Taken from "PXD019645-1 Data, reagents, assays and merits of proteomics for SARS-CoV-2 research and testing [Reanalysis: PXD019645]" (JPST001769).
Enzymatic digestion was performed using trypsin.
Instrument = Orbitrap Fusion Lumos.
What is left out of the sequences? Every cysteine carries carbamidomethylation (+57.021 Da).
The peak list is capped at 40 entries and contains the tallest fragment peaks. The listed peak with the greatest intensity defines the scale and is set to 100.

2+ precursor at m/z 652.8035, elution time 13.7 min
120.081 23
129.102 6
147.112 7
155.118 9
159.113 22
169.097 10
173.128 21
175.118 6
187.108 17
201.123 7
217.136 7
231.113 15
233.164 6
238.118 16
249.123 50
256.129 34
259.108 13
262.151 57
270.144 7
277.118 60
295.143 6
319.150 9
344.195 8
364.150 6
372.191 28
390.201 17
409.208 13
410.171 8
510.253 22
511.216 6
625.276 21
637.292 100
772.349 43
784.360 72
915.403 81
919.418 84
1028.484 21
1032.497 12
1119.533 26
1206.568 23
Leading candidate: EFIMFPYDSR
Confidence in the match: secure
Next best: none
PTMs: none
Calculated monoisotopic mass: 1303.5907 Da
Error: +1.3 ppm
Matched intensity: 54%
Cleavages seen: 6 of 9
Observed mass: 1303.592 Da
Residues whose order the peaks leave open: E1-F2, P6-D8
Fragment annotation: 120.081 immonium F; 175.118 y1; 249.123 a2; 259.108 b2-H2O; 262.151 y2; 277.118 b2; 319.150 y5²⁺; 372.191 b3-H2O; 390.201 b3; 637.292 y5; 784.360 y6; 915.403 y7; 1028.484 y8